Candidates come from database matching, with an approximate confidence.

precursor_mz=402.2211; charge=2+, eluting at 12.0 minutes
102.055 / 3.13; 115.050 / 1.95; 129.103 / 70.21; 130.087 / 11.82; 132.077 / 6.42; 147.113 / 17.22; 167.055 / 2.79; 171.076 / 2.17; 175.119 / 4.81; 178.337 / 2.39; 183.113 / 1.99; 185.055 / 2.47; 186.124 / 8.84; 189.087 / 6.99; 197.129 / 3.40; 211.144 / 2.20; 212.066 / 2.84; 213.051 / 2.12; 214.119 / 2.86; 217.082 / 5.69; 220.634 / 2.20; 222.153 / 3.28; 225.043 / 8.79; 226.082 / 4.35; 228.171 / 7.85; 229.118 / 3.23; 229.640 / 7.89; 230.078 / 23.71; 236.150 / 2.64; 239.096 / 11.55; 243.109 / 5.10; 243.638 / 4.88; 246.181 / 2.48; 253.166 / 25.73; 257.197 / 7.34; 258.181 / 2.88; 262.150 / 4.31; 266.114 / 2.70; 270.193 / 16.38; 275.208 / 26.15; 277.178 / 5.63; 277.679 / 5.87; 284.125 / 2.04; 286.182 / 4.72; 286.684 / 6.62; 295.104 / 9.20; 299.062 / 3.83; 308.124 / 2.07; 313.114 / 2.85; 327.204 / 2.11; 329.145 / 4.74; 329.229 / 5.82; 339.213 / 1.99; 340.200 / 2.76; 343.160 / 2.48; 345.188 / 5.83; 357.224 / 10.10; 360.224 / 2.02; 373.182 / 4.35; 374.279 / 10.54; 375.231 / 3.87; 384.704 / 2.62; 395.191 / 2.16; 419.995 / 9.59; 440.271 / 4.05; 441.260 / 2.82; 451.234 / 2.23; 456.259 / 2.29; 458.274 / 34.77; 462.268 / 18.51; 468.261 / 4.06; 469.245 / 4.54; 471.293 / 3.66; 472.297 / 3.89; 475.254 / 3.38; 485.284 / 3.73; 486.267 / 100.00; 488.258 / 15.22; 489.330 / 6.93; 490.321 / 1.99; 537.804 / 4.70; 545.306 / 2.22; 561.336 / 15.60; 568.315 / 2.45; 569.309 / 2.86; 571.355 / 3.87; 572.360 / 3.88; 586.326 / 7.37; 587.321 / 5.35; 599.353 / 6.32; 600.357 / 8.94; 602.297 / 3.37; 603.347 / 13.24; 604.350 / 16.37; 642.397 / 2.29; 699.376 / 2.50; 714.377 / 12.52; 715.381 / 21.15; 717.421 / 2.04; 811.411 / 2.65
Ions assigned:
175.119  y1 +R
262.150  y2 +S
375.231  y3 +I
462.268  y4 +S
561.336  y5 +V
243.109  b2 +NQ
357.224  y3-H2O
226.082  b2-NH3
Putative peptide: NQVSISR
Reliability: strong
Mods: none
Monoisotopic mass: 802.4297 Da
Matched intensity: 8%
Bond coverage: 5 of 6
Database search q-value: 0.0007
Source protein: Uncharacterized protein (VC_1492, Q9KRZ1)
Location: 1570-1576
Observed mass: 802.428 Da
Further peaks fit a co-eluting peptide: LRSEIDNVKK/3 at m/z 401.23, with y1 147.113, b2 270.193, y2 275.208, y3 374.279, b4 486.267, b5 599.353, y5 603.347, b6 714.377

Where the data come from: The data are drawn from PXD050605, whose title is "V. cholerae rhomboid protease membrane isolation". The analysed material came from Vibrio cholerae O1 biovar El Tor str. N16961. Sample details: strain: N16961; material: membrane fraction; fraction: gel band 10. The digestion used trypsin. MS/MS acquired on Orbitrap Fusion Lumos.